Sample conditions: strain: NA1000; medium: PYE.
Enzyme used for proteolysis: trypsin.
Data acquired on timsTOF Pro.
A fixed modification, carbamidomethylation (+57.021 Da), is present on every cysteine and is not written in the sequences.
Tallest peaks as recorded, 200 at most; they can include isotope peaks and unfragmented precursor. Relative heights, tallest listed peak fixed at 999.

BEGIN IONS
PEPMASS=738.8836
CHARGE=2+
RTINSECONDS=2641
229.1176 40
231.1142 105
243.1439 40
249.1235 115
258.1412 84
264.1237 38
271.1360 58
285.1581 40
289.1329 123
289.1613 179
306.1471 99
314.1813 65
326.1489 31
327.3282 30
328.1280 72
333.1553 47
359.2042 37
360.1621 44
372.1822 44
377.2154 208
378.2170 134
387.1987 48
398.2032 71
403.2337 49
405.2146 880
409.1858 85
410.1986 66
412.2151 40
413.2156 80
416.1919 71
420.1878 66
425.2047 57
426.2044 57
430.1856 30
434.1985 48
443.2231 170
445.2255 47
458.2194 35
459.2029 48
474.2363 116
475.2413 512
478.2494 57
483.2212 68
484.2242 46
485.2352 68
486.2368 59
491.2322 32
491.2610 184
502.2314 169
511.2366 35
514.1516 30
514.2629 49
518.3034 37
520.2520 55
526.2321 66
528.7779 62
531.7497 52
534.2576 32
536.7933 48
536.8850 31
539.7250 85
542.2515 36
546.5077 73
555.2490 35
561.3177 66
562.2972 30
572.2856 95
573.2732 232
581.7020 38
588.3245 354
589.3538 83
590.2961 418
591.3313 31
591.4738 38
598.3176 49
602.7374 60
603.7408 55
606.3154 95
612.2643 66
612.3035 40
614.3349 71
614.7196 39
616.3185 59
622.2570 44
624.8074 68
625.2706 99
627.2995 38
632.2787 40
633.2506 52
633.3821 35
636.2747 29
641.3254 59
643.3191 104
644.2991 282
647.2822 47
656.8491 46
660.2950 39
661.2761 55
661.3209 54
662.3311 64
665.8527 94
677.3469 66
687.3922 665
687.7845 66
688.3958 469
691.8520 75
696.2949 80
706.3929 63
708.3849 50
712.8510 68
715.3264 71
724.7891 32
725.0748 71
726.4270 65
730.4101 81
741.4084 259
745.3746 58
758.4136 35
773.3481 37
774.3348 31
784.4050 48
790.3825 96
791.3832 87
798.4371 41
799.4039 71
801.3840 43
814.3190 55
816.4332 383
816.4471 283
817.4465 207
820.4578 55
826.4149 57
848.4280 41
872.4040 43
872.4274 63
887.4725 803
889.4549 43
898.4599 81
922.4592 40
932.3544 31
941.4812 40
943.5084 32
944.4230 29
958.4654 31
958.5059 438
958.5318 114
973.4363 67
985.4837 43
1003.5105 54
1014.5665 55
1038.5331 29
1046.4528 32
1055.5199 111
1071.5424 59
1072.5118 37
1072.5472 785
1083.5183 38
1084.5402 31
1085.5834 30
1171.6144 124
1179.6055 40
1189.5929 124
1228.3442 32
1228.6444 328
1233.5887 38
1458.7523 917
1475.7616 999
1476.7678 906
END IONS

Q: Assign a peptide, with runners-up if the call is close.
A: FTGVNAAEVLWNR, 99%

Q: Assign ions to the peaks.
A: y2 +NR = 289.1613, y3 +W = 475.2413, y4 +L = 588.3245, y5 +V = 687.3922, y6 +E = 816.4332, y7 +A = 887.4725, y8 +A = 958.5059, y9 +N = 1072.5472, y10 +V = 1171.6144, y11 +G = 1228.6444, b2 +FT = 249.1235, b3 +G = 306.1471, b4 +V = 405.2146, b6 +NA = 590.2961, b7 +A = 661.3209, b8 +E = 790.3825, b9 +V = 889.4549, y3-NH3 = 458.2194, y6-H2O = 798.4371, y6-NH3 = 799.4039, y8-NH3 = 941.4812, y9-NH3 = 1055.5199, y11-NH3^2+ = 606.3154, b2-H2O = 231.1142, b4-H2O = 387.1987, b5-NH3 = 502.2314, b6-H2O = 572.2856, b6-NH3 = 573.2732, b7-H2O = 643.3191, b7-NH3 = 644.2991, b8-NH3 = 773.3481, b9-NH3 = 872.4274, b10-NH3 = 985.4837, a4 = 377.2154, a6 = 562.2972, internal-EV = 229.1176, internal-VNA = 285.1581, y5 isotope = 688.3958, b8 isotope = 791.3832